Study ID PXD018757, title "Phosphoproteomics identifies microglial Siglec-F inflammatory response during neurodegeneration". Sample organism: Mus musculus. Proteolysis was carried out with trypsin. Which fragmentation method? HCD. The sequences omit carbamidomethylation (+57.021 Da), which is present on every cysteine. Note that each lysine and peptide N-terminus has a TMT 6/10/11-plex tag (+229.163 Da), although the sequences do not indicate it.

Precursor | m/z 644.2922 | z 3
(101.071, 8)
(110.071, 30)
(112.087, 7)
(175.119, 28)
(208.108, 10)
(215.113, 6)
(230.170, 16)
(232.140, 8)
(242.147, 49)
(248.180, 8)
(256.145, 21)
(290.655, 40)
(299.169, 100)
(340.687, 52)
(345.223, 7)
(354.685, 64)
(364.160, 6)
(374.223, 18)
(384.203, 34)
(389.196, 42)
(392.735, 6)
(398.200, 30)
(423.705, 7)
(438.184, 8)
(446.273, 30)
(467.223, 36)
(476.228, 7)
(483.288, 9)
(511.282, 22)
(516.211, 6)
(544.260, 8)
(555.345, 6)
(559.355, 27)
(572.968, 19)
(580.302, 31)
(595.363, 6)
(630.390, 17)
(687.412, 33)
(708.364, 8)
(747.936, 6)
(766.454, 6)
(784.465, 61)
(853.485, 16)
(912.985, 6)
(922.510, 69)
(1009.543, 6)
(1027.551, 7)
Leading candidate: GSHS(ph)QSSS(ph)PGALTLGR, probability 95%
PTMs: phosphorylation on S4 and phosphorylation on S8
Formula: C70[13C]4H126N23[15N]O32P2
Mass error: -0.1 ppm
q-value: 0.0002
Protein match: Synapsin-1 (Syn1, O88935)
Organism: Mus musculus
Precursor neutral mass: 1929.855 Da
Order not shown by the fragments: G1-S2, S4-S8
Peaks accounted for:
m/z 354.685: b5-H3PO4++
m/z 784.465: y8
m/z 242.147: int GAL
m/z 290.655: b4-H3PO4++
m/z 687.412: y7
m/z 580.302: b4-H3PO4
m/z 446.273: y4
m/z 398.200: b6-H3PO4++
m/z 110.071: immonium H
m/z 175.119: y1
m/z 559.355: y5
m/z 511.282: b3
m/z 256.145: b3++
m/z 374.223: b2
m/z 630.390: y6
m/z 853.485: y9-H3PO4
m/z 230.170: whole tag
m/z 483.288: a3
m/z 438.184: b6-H2O++
m/z 708.364: b5-H3PO4
m/z 101.071: immonium Q
m/z 232.140: y2
m/z 345.223: y3
m/z 112.087: immonium R-NH3
m/z 1027.551: y11-H3PO4
m/z 215.113: y2-NH3
m/z 766.454: y8-H2O
m/z 392.735: y8++